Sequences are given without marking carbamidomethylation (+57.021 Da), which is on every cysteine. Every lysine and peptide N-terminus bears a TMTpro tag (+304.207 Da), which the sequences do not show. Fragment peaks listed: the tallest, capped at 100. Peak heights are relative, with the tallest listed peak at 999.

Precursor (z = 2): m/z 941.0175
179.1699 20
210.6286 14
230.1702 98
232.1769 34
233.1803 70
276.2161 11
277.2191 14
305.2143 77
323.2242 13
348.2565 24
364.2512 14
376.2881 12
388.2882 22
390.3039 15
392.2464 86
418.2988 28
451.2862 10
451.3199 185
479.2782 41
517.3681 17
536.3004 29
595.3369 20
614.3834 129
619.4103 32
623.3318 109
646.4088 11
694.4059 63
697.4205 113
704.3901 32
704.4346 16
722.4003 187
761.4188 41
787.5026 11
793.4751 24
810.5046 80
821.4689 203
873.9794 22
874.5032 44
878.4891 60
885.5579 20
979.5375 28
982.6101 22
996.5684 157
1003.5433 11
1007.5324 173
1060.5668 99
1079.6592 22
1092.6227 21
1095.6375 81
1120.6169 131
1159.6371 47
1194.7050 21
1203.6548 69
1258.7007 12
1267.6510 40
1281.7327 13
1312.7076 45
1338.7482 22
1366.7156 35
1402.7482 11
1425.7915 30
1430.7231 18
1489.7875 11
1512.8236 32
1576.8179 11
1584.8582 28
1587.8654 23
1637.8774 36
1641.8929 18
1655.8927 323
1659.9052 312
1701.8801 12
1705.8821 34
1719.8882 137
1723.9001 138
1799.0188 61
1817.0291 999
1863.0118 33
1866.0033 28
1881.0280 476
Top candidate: SSGSVVGELM[Oxidation]YK
Est. probability: 0.99
Mods: oxidation on M10; Elemental formula: C70[13C]14H139N15[15N]4O26S; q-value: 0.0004; Protein: Calcium-binding mitochondrial carrier protein Aralar1 (SLC25A12, A0A9F2QY69); Residues: 360-371; Neutral mass: 1880.020 Da; Order not shown by the fragments: none
Marked peaks: 1881.0280 [p] | 821.4689 [b6] | 722.4003 [b5] | 451.3199 [y1] | 1007.5324 [b8] | 996.5684 [y6-64] | 1120.6169 [b9] | 614.3834 [y2] | 697.4205 [y3-64] | 623.3318 [b4] | 1060.5668 [y6] | 392.2464 [b1] | 1095.6375 [y7-64] | 810.5046 [y4-64] | 305.2143 [tag ion] | 1203.6548 [b10-64] | 694.4059 [a5] | 878.4891 [b7] | 1159.6371 [y7] | 874.5032 [y4] | 761.4188 [y3] | 479.2782 [b2] | 1267.6510 [b10] | 1366.7156 [b11-64] | 704.3901 [b5-18] | 1425.7915 [y11-64] | 536.3004 [b3] | 979.5375 [a8] | 793.4751 [a6] | 1092.6227 [a9] | 1194.7050 [y8-64] | 595.3369 [a4] | 1430.7231 [b11] | 364.2512 [a1] | 1281.7327 [y9-64] | 1258.7007 [y8] | 1489.7875 [y11] | 1402.7482 [y10] | 1003.5433 [y5] | 451.2862 [a2]

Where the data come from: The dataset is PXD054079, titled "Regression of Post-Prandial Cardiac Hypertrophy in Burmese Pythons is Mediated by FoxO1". The sample is from Python bivittatus. The protease used was trypsin. Data acquired on Q Exactive HF-X. Processing: isotope clusters collapsed and converted to charge 1; other peaks left as measured.